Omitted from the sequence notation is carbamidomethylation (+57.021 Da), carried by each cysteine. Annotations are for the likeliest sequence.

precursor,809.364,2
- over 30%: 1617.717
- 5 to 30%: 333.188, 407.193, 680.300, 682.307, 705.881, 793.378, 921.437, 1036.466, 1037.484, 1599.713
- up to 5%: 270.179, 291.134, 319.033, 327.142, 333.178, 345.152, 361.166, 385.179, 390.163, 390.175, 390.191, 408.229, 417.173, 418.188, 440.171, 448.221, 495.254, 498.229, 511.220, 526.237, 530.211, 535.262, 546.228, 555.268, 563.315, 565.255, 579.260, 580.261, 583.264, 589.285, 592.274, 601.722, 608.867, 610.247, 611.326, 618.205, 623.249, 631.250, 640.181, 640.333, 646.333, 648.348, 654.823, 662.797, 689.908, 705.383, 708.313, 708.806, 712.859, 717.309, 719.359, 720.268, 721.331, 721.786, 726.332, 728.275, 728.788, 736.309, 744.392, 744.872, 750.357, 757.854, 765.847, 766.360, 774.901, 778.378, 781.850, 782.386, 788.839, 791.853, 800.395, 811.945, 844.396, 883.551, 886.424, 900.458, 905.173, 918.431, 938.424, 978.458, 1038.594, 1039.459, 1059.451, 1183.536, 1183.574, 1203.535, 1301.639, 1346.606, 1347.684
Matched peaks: {"333.188": "y3+", "448.221": "y4+", "579.260": "y5+", "680.300": "y6+", "793.378": "y7+", "921.437": "y8+", "1036.466": "y9+", "1183.536": "y10+", "592.274": "y10++", "1346.606": "y11+", "717.309": "y12++", "765.847": "y13++", "938.424": "b8+", "1039.459": "b9+", "583.264": "y10-H2O++", "708.313": "y12-H2O++", "708.806": "y12-NH3++", "417.173": "b4-H2O+", "1617.717": "precursor+"}
Candidate: SPSYFDQITMDSAR
Confidence: 99%
Not ruled out: none in contention
Modifications: none | Molecular formula: C69H104N18O25S | Intensity explained: 44% | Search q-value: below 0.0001 | Protein: Phospholipase D (CCNA_00556, A0A0H3C739) | Residues: 311-324 | Taxon: Caulobacter vibrioides | Observed mass: 1616.713 Da

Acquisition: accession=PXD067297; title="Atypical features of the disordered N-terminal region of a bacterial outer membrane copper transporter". Taxonomy: Caulobacter vibrioides NA1000. Sample details: strain: NA1000; medium: PYE. The enzyme used for digestion was trypsin. Acquisition was done on timsTOF Pro.